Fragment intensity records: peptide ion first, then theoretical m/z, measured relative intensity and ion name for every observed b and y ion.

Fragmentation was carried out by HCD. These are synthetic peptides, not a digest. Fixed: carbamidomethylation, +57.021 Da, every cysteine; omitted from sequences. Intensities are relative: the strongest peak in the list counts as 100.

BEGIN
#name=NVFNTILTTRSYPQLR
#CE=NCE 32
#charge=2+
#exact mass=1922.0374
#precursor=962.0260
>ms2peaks
175.119;100.0 (y(1))
214.119;77.9 (b(2))
288.203;10.4 (y(2))
361.187;36.4 (b(3))
475.230;7.8 (b(4))
513.314;26.0 (y(4))
561.307;7.8 (y(9)++)
576.278;16.9 (b(5))
617.849;6.5 (y(10)++)
676.378;11.7 (y(5))
689.362;5.2 (b(6))
763.410;32.5 (y(6))
781.936;7.8 (y(13)++)
855.470;6.5 (y(14)++)
905.005;7.8 (y(15)++)
919.511;7.8 (y(7))
END

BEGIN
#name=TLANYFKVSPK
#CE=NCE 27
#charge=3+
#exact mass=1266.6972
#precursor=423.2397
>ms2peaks
147.113;3.0 (y(1))
215.139;15.0 (b(2))
244.166;15.0 (y(2))
331.198;14.0 (y(3))
430.266;9.0 (y(4))
434.750;15.0 (y(7)++)
491.771;20.0 (y(8)++)
527.290;100.0 (y(9)++)
558.361;10.0 (y(5))
561.303;2.0 (b(10)++)
583.832;19.0 (y(10)++)
705.429;15.0 (y(6))
868.493;11.0 (y(7))
982.536;3.0 (y(8))
END

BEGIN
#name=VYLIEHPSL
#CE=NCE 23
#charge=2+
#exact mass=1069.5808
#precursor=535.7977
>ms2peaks
263.139;55.0 (b(2))
316.187;6.0 (y(3))
376.223;16.0 (b(3))
404.732;6.0 (y(7)++)
453.246;4.0 (y(4))
470.250;1.0 (b(8)++)
486.263;6.0 (y(8)++)
489.307;2.0 (b(4))
582.288;15.0 (y(5))
695.372;35.0 (y(6))
755.409;3.0 (b(6))
808.456;100.0 (y(7))
971.520;17.0 (y(8))
END

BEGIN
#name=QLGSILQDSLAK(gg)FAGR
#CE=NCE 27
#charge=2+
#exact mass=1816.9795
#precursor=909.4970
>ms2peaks
175.119;6.0 (y(1))
232.140;24.0 (y(2))
242.150;19.0 (b(2))
299.171;9.0 (b(3))
303.178;24.0 (y(3))
386.203;15.0 (b(4))
450.246;50.0 (y(4))
499.287;15.0 (b(5))
612.372;11.0 (b(6))
660.357;17.0 (y(11)++)
692.384;30.0 (y(5))
716.899;6.0 (y(12)++)
740.430;4.0 (b(7))
760.415;7.0 (y(13)++)
763.421;36.0 (y(6))
788.926;34.0 (y(14)++)
845.468;9.0 (y(15)++)
855.457;6.0 (b(8))
876.505;14.0 (y(7))
942.489;3.0 (b(9))
963.537;47.0 (y(8))
1055.573;4.0 (b(10))
1078.564;75.0 (y(9))
1126.610;4.0 (b(11))
1206.623;96.0 (y(10))
1319.707;100.0 (y(11))
1368.748;8.0 (b(12))
1432.791;15.0 (y(12))
1519.823;7.0 (y(13))
1576.844;23.0 (y(14))
1586.854;4.0 (b(14))
END

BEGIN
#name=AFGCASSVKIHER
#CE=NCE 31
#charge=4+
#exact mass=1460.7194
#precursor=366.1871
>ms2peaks
175.119;43.0 (y(1))
219.113;22.0 (b(2))
221.114;6.0 (y(3)++)
276.134;4.0 (b(3))
277.656;5.0 (y(4)++)
290.171;1.0 (y(7)+++)
304.162;21.0 (y(2))
319.182;3.0 (y(8)+++)
341.703;41.0 (y(5)++)
391.238;20.0 (y(6)++)
396.205;5.0 (y(10)+++)
434.754;33.0 (y(7)++)
436.165;6.0 (b(4))
441.220;81.0 (y(3))
478.270;69.0 (y(8)++)
513.788;71.0 (y(9)++)
554.305;100.0 (y(4))
593.803;11.0 (y(10)++)
622.314;17.0 (y(11)++)
682.399;83.0 (y(5))
781.468;21.0 (y(6))
868.500;15.0 (y(7))
955.532;13.0 (y(8))
1026.569;7.0 (y(9))
END

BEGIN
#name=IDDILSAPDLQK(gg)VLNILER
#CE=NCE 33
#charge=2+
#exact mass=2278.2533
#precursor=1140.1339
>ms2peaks
175.119;10.0 (y(1))
229.118;12.0 (b(2))
304.162;7.0 (y(2))
344.145;71.0 (b(3))
417.246;11.0 (y(3))
457.229;25.0 (b(4))
530.330;6.0 (y(4))
570.313;3.0 (b(5))
644.373;15.0 (y(5))
670.406;3.0 (y(10)++)
728.383;4.0 (b(7))
757.457;22.0 (y(6))
776.446;28.0 (y(12)++)
811.965;8.0 (y(13)++)
855.481;2.0 (y(14)++)
856.525;18.0 (y(7))
1098.663;16.0 (y(8))
1226.722;14.0 (y(9))
1339.806;24.0 (y(10))
1454.833;7.0 (y(11))
1551.885;100.0 (y(12))
1622.922;18.0 (y(13))
1709.954;28.0 (y(14))
1823.039;7.0 (y(15))
END

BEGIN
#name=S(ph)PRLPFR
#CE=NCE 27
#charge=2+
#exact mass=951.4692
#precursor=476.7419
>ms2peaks
175.119;5.0 (y(1))
344.716;1.0 (y(5)++)
393.243;100.0 (y(6)++)
419.240;13.0 (y(3))
532.324;3.0 (y(4))
END

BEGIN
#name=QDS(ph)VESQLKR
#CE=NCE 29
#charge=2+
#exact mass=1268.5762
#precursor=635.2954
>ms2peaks
175.119;69.0 (y(1))
244.093;15.0 (b(2))
303.214;21.0 (y(2))
380.719;14.0 (y(6)++)
416.298;19.0 (y(3))
430.253;14.0 (y(7)++)
513.753;12.0 (y(8)++)
544.357;19.0 (y(4))
631.389;95.0 (y(5))
760.431;100.0 (y(6))
859.500;27.0 (y(7))
1026.498;9.0 (y(8))
END

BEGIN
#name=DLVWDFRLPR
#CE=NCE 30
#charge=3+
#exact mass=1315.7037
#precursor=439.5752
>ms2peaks
175.119;2.0 (y(1))
229.118;15.0 (b(2))
272.172;2.0 (y(2))
344.716;48.0 (y(5)++)
385.256;2.0 (y(3))
402.230;6.0 (y(6)++)
495.269;57.0 (y(7)++)
544.804;100.0 (y(8)++)
END